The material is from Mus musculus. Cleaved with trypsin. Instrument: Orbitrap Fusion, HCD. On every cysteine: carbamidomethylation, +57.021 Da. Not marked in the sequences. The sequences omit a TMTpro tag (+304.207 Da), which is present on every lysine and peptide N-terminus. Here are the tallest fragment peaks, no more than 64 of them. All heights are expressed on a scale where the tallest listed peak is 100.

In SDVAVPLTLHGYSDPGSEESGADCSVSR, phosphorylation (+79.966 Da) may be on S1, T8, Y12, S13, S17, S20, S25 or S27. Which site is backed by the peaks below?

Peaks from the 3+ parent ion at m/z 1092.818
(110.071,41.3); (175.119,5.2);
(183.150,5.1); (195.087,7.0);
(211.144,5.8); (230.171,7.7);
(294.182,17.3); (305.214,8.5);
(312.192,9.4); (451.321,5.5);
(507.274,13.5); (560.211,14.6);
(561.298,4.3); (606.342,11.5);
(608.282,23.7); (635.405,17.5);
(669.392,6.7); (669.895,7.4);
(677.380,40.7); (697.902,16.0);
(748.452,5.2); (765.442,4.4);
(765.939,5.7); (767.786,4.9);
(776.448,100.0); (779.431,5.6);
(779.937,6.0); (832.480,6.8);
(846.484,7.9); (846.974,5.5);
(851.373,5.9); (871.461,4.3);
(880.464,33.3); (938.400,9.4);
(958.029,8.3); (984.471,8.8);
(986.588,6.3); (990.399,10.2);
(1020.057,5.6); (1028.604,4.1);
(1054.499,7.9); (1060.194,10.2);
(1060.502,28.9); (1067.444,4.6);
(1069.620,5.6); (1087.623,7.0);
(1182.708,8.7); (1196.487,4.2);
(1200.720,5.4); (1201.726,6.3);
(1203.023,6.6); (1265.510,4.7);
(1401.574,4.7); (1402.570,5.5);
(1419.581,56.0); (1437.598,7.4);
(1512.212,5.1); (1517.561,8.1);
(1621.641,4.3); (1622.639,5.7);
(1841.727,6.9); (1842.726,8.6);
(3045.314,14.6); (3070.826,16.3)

There is a fit between y9 at 938.400, y10 at 1067.444 and y11 at 1196.487 and S17, and none between y9 at 938.400, y10 at 1067.444 and y11 at 1196.487 and S20. On the basis of b14²⁺ at 880.464 and y14 at 1517.561, the site that fits is S17, not S13. The evidence from b12²⁺ at 779.431, b14²⁺ at 880.464 and y14 at 1517.561 fits S17 and not Y12. The location is S17: SDVAVPLTLHGYSDPGS(ph)EESGADCSVSR.

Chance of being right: 90%
Peak annotations: 110.07 is imm(H) | 175.12 is y1 | 183.15 is int. PL-CO | 195.09 is int. HG | 211.14 is int. PL | 294.18 is int. PLT-H2O | 305.21 is cleaved tag | 312.19 is int. PLT | 507.27 is b2 | 606.34 is b3 | 608.28 is y5 | 669.39 is b10²⁺ | 669.90 is b10²⁺ M+1 | 677.38 is b4 | 697.90 is b11²⁺ | 748.45 is a5 | 776.45 is b5 | 779.43 is b12²⁺ | 779.94 is b12²⁺ M+1 | 851.37 is y8 | 871.46 is b14-H2O²⁺ | 880.46 is b14²⁺ | 938.40 is y9 | 986.59 is b7 | 1067.44 is y10 | 1069.62 is b8-H2O | 1087.62 is b8 | 1182.71 is b9-H2O | 1196.49 is y11 | 1200.72 is b9 | 1201.73 is b9 M+1 | 1265.51 is y12-H3PO4 | 1419.58 is y14-H3PO4 | 1517.56 is y14 | 1621.64 is y16-H3PO4 | 1622.64 is y16-H3PO4 M+1 | 1841.73 is y18-H3PO4 | 1842.73 is y18-H3PO4 M+1